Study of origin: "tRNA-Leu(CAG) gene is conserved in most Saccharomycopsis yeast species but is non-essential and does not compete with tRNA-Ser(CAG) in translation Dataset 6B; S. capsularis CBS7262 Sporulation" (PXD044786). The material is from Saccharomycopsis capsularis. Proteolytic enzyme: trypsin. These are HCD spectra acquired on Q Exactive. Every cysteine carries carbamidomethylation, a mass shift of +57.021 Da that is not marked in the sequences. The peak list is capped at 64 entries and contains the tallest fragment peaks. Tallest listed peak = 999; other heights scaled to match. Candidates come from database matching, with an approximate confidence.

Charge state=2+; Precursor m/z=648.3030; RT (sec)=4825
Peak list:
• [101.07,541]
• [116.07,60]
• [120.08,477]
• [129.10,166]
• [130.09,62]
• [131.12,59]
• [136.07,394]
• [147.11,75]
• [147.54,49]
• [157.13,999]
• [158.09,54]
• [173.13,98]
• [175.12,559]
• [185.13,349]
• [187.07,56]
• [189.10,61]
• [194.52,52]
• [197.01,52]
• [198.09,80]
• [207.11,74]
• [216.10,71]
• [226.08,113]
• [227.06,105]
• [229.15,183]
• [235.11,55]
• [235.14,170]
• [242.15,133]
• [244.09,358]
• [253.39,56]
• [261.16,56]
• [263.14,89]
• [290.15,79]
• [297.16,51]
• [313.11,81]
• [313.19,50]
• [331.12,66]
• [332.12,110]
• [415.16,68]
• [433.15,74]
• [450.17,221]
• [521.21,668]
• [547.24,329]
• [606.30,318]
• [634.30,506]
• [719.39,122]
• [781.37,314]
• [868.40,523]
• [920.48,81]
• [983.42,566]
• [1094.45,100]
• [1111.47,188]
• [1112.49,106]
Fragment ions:
175.12,y1 +R
290.15,y2 +D
450.17,y3 +C
521.21,y4 +A
634.30,y5 +L
781.37,y6 +F
868.40,y7 +S
983.42,y8 +D
185.13,b2 +AL
313.19,b3 +Q
158.09,y1-NH3
433.15,y3-NH3
1094.45,y9-NH3
547.24,y9-H2O++
157.13,a2
207.11,internal SF-CO
216.10,internal QD-CO
235.11,internal SF
242.15,internal LQ
244.09,internal QD
261.16,internal FL
313.11,internal QDS-H2O
331.12,internal QDS
101.07,imm(Q)
120.08,imm(F)
Proposed peptide: ALQDSFLACDR
Assignment confidence: firm
Other candidates: -
Molecular formula: C54H86N16O19S; Calculated mass: 1294.5976 Da; Precursor mass error: -4.7 ppm; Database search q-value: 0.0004; Source protein: protein-serine/threonine phosphatase (DASC09_034990, A0AAV5QN60); Location: 146-156; Neutral mass: 1294.591 Da